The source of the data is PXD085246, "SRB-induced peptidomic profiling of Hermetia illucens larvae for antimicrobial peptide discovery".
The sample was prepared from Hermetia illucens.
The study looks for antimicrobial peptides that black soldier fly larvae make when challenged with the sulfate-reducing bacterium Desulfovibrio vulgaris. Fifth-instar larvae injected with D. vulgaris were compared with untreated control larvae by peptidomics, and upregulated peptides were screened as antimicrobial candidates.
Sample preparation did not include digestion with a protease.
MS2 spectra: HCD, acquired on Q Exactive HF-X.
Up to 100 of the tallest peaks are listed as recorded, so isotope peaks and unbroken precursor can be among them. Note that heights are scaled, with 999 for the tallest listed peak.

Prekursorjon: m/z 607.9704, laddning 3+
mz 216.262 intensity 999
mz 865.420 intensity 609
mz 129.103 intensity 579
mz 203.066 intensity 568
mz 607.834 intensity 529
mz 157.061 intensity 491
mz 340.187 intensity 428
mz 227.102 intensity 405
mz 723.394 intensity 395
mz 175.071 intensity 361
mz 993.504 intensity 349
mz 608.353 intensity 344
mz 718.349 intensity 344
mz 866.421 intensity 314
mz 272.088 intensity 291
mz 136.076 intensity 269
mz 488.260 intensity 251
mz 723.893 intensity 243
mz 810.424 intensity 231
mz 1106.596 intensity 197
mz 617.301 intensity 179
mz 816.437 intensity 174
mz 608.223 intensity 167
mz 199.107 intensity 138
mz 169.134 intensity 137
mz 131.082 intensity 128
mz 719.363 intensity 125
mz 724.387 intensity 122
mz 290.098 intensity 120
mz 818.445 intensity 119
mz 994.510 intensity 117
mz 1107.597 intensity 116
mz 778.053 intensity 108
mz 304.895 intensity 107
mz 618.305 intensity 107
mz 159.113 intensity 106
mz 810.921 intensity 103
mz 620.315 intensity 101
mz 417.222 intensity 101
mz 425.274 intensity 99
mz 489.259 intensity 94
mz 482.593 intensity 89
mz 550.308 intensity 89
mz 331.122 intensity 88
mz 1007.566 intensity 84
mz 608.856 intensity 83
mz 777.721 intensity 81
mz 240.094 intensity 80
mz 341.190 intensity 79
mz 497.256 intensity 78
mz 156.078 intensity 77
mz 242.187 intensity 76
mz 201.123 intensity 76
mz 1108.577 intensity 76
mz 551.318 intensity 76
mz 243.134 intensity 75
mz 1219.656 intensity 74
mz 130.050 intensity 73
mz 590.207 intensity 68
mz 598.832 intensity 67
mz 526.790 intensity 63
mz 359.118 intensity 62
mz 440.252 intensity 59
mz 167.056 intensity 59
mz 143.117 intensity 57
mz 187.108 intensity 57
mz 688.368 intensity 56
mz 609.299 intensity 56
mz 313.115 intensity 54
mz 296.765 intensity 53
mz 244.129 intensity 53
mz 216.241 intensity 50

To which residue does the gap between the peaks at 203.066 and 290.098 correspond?
Difference 87.032, in line with serine (S) (residue mass 87.032).

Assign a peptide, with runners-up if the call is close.
SDSSPELLKFTEANGRA, near certain

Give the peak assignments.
[(417.222, "y4"), (488.260, "y5"), (617.301, "y6"), (718.349, "y7"), (865.420, "y8"), (993.504, "y9"), (497.256, "y9²⁺"), (1106.596, "y10"), (723.394, "y13²⁺"), (810.424, "y15²⁺"), (203.066, "b2"), (290.098, "b3"), (272.088, "b3-H2O"), (359.118, "b4-H2O"), (175.071, "a2"), (199.107, "internal-PE-CO"), (227.102, "internal-PE"), (242.187, "internal-LK"), (243.134, "internal-EL"), (340.187, "internal-PEL"), (341.190, "internal-PEL M+1"), (618.305, "y6 M+1"), (723.893, "y13²⁺ M+1"), (810.921, "y15²⁺ M+1"), (866.421, "y8 M+1"), (994.510, "y9 M+1"), (1107.597, "y10 M+1")]

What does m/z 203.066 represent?
Peak m/z 203.066 -> b2: the first 2 residues (SD), charge 1+.